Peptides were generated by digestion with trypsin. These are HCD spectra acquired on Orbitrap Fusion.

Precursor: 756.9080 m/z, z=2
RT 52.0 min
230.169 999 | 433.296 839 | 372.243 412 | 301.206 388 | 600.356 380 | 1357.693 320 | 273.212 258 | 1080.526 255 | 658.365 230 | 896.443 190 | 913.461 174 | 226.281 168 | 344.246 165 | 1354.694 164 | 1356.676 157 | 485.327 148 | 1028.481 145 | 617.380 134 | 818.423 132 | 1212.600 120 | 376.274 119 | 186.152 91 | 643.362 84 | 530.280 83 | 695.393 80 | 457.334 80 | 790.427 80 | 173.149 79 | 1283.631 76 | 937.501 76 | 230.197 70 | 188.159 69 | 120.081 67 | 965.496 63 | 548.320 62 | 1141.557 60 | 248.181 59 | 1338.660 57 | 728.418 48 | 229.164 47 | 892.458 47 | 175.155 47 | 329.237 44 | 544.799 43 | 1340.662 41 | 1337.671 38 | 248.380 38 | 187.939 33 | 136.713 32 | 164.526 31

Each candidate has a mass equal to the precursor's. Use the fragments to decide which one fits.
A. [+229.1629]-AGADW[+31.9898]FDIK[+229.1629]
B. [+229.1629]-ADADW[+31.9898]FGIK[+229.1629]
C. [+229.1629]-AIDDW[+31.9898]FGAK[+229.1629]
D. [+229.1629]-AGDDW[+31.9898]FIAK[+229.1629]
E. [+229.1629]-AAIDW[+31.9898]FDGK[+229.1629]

E, that is, [+229.1629]-AAIDW[+31.9898]FDGK[+229.1629].

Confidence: strong, 90%
Assigned peaks:
y1: 376.27
y2: 433.30
y3: 548.32
y4: 695.39
y5: 913.46
y6: 1028.48
y7: 1141.56
y8: 1212.60
b1: 301.21
b2: 372.24
b3: 485.33
b4: 600.36
b5: 818.42
b6: 965.50
b7: 1080.53
y5-NH3: 896.44
a1: 273.21
a2: 344.25
a3: 457.33
a5: 790.43
a6: 937.50
Imm-F: 120.08
cleaved tag: 230.17